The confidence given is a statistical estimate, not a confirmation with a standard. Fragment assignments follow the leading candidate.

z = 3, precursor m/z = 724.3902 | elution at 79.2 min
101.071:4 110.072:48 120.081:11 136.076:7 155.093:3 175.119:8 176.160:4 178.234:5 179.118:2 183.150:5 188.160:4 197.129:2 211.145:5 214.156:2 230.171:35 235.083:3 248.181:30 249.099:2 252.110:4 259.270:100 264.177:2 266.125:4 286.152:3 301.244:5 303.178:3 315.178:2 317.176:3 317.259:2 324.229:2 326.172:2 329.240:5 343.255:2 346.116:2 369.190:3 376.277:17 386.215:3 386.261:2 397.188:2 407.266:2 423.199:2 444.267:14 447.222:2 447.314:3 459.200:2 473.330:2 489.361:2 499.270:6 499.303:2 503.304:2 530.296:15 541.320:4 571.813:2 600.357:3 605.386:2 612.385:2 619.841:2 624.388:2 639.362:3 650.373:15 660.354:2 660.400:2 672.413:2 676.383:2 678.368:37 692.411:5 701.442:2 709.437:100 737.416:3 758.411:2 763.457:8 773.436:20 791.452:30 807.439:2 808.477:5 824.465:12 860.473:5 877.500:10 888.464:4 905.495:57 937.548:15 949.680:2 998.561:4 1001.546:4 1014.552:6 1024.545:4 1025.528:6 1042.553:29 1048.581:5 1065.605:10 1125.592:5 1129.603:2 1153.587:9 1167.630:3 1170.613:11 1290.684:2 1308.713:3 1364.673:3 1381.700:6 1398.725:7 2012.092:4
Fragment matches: y1 +R 175.119, y2 +Q 303.178, y5 +LLM[+15.9949] 676.383, y6 +P 773.436, y7 +D 888.464, y8 +I 1001.546, y9 +Q 1129.603, b1 +[+229.1629]-V 329.240, b2 +D 444.267, b4 +SF 678.368, b5 +L 791.452, b6 +N 905.495, b7 +H 1042.553, b8 +Q 1170.613, b10 +ID 1398.725, y2-17 286.152, y3-64 386.215, y4-64 499.303, y5-64 612.385, y6-64 709.437, y7-64 824.465, y8-64 937.548, y9-64 1065.605, b4-18 660.354, b7-18 1024.545, b7-17 1025.528, b8-17 1153.587, b10-17 1381.700, a1 301.244, a3 503.304, a4 650.373, a5 763.457, a6 877.500, PLL internal 324.229, IDP internal 326.172, imm. Q 101.071, imm. H 110.072, imm. F 120.081, tag ion 230.171
Match: [+229.1629]-VDSFLNHQIDPLLM[+15.9949]QR, 99%
Modifications: a TMT 6/10/11-plex tag on the N-terminus and oxidation on M14
Chemical formula: C93[13C]4H156N25[15N]O28S
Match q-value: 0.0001
From protein: Xanthine phosphoribosyltransferase (xpt, P42085)
Protein positions: 22-37
Order not shown by the fragments: S3-F4, L12-M14

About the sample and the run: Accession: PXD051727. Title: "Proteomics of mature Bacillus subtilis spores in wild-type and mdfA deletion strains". Source species: Bacillus subtilis PY79. Conditions of this sample: strain: PY79; material: mature spores; extract: high pH reversed-phase peptide fraction; fraction: 5. For digestion, trypsin was used. Source instrument: Orbitrap Fusion.